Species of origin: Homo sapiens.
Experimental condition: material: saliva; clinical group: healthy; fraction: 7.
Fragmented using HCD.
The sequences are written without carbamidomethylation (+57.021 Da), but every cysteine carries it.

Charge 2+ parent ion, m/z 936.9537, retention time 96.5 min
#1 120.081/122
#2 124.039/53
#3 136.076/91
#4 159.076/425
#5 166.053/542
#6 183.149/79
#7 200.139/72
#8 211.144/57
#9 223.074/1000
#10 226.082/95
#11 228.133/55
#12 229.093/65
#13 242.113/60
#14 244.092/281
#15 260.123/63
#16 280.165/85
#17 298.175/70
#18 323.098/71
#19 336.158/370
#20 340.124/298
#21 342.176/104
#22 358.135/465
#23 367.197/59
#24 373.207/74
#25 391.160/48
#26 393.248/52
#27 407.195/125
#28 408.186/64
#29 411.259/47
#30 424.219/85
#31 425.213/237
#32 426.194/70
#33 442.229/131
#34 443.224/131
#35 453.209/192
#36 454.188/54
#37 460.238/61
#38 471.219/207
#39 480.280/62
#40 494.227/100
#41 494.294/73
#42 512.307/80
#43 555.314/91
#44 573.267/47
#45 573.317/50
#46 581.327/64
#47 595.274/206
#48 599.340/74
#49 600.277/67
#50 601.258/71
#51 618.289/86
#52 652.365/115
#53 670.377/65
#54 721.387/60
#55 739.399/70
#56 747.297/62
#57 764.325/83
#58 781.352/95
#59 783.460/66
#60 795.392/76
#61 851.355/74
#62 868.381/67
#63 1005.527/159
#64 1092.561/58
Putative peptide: ENNIFYSPISITSALGM[+15.9949] (0.99)
Modified residues: oxidation on M17; Formula: C83H129N19O28S; Precursor error: -2.5 ppm; Residues the ladder does not order: E1-N2, P8-I9, S10-I11
Annotation:
120.081 imm. F
136.076 imm. Y
159.076 y2-CH4SO+
166.053 y1+
183.149 int(PI-CO)
200.139 int(NI-CO)
211.144 int(PI)
223.074 y2+
226.082 b2-H2O+
228.133 int(NI)
229.093 int(NN)
242.113 int(TSA-H2O)
244.092 b2+
260.123 int(TSA)
280.165 int(SPI-H2O)
298.175 int(SPI)
336.158 y3+
340.124 b3-H2O+
342.176 int(NNI)
358.135 b3+
373.207 int(ITSA)
407.195 y4+
411.259 int(PISI)
424.219 int(IFY)
443.224 a4+
453.209 b4-H2O+
454.188 b4-NH3+
471.219 b4+
494.227 y5+
512.307 int(PISIT)
595.274 y6+
599.340 int(PISITS)
600.277 b5-H2O+
601.258 b5-NH3+
618.289 b5+
764.325 b6-NH3+
781.352 b6+
795.392 y8+
851.355 b7-NH3+
868.381 b7+
1005.527 y10+
1092.561 y11+